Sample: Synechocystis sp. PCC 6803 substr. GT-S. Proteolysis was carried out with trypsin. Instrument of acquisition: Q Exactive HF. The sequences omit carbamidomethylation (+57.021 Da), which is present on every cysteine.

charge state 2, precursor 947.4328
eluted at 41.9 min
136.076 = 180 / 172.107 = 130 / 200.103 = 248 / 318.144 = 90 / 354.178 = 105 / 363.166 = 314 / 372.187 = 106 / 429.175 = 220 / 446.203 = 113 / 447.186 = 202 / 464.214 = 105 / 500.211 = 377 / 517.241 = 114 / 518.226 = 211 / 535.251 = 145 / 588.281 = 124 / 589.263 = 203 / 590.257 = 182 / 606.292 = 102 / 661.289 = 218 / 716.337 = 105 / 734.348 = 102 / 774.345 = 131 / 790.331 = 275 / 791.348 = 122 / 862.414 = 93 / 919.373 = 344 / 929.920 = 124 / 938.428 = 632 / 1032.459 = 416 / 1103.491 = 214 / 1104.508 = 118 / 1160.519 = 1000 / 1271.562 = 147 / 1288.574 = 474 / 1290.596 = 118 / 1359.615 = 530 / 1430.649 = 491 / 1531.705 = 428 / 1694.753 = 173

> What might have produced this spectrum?
QAYTAAQGALEEANRGED - confident

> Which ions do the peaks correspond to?
136.076	imm Y
172.107	a2
200.103	b2
363.166	b3
372.187	int TAAQ
446.203	b4-H2O
447.186	b4-NH3
464.214	b4
517.241	b5-H2O
518.226	b5-NH3
535.251	b5
588.281	b6-H2O
589.263	b6-NH3
590.257	y5
606.292	b6
661.289	y6
716.337	b7-H2O
734.348	b7
774.345	b8-NH3
790.331	y7
862.414	b9
919.373	y8
938.428	p-H2O++
1032.459	y9
1103.491	y10
1160.519	y11
1271.562	y12-NH3
1288.574	y12
1359.615	y13
1430.649	y14
1531.705	y15
1694.753	y16

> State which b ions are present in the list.
b2, b3, b4, b5, b6, b7 and b9.

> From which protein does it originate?
ATP synthase epsilon chain (atpC, P26533), residues 94 to 111.

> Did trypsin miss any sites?
After R15; 1 in total.